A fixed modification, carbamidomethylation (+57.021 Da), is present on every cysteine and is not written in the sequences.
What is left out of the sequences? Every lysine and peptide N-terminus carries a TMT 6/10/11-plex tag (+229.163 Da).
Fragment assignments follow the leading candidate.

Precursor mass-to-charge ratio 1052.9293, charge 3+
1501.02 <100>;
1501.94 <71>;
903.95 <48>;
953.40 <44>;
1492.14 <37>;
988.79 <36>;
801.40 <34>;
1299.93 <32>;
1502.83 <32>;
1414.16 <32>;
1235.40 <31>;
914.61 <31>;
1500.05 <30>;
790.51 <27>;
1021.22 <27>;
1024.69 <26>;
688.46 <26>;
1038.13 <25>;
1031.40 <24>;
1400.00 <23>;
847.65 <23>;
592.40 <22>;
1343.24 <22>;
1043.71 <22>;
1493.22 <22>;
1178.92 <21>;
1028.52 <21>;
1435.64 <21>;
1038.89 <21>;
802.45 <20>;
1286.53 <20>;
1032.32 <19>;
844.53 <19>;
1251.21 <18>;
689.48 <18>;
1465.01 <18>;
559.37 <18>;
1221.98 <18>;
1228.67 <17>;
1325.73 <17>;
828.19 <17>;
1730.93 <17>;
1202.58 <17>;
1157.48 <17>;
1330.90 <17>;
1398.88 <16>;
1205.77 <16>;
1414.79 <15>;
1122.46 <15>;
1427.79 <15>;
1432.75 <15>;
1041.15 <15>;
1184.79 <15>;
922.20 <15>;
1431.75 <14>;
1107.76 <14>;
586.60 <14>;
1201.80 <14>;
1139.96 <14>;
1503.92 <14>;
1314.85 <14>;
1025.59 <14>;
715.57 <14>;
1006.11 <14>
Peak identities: y5 586.60, y6 +E 715.57, y7 +E 844.53, y9 +KE 1330.90, y10 +T 1431.75, y14²⁺ 922.20, y18²⁺ 1122.46, y19²⁺ +L 1178.92, y20²⁺ +L 1235.40, y21²⁺ +E 1299.93, y23²⁺ +VE 1414.16, b3 +TVE 559.37, b4 +E 688.46, b6 +LL 914.61, b7 +E 1043.71, b9 +TG 1201.80, b10 +L 1314.85, b11 +I 1427.79, b13²⁺ +QV 828.19, b17²⁺ 1157.48, b18²⁺ +E 1221.98, b19²⁺ +E 1286.53, b20²⁺ +L 1343.24, b21²⁺ +N 1400.00, b22²⁺ +A 1435.64, b23²⁺ +I 1492.14, y10-NH3 1414.79, b5 or y12²⁺ 801.40, y10 M+1 1432.75
ID: TVEELLETGLIQVATKEEELNAIR - confident
Chemical formula: C133[13C]8H240N32[15N]2O46 | Precursor error: -1.1 ppm | Organism: Homo sapiens | Order not shown by the fragments: V2-E3, T8-G9, Q12-V13, K16-E17

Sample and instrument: The sample originates from Homo sapiens. Peptides were produced with trypsin as the protease. Mass spectrometer: Orbitrap Fusion Lumos. Fragmentation method: CID. Fragments were measured at unit resolution, so match them within 0.5 m/z.